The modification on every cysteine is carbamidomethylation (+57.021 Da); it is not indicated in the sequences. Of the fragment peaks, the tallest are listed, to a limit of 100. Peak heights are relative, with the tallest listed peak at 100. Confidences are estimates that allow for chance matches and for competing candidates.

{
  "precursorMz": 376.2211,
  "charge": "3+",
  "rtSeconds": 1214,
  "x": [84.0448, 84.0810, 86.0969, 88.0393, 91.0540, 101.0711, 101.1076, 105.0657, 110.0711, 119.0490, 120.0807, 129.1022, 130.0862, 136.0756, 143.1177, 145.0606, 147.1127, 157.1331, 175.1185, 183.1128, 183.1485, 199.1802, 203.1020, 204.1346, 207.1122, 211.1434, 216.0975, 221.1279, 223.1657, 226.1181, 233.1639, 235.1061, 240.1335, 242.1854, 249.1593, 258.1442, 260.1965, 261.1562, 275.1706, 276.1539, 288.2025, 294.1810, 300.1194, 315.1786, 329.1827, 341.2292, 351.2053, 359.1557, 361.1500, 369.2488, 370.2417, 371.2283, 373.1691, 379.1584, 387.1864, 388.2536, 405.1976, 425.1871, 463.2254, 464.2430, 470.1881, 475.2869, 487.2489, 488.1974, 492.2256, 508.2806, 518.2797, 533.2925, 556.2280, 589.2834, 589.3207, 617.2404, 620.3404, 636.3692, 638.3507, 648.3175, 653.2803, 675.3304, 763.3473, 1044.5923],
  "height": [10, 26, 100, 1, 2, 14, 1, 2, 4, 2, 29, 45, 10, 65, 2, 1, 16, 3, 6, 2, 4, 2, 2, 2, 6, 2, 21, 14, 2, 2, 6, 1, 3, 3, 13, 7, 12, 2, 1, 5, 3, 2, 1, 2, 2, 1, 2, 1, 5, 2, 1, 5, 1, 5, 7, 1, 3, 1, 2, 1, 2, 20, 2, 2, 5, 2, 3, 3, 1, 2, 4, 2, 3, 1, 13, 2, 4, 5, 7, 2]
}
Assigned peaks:
147.1127: y1 +K
204.1346: y2 +G
275.1706: y3 +A
675.3304: y7
211.1434: b2 +PL
129.1022: y1-H2O
130.0862: y1-NH3
258.1442: y3-NH3
183.1485: a2
300.1194: internal PSD
84.0810: immonium K-NH3
86.0969: immonium L/I
88.0393: immonium D
101.1076: immonium K
Proposed sequence: PLLKPSDTAGK
Reliability: tentative
Precursor neutral mass: 1125.641 Da

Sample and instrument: In terms of species, the sample is from Schistosoma mansoni. The sample: material: male head; time: adult, 45 days after mouse infection; sex: male. Proteins were cut into peptides with trypsin.